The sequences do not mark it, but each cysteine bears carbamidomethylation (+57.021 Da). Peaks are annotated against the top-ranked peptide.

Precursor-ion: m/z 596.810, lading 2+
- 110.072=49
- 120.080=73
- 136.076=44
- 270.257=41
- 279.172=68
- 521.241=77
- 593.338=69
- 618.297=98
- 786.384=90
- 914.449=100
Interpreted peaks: y2 = 279.17, b4 = 521.24, b5 = 618.30, b7 = 786.38, b8 = 914.45, imm F = 120.08, imm Y = 136.08
Assignment: YPM[Oxidation]IPPAQLF [toss-up, 50%]

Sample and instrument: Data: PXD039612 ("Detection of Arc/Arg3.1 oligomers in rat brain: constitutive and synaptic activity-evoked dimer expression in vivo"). Sample source (organism): Rattus norvegicus. Proteins were cut into peptides with trypsin. Spectra from Orbitrap Exploris 480, fragmentation method HCD.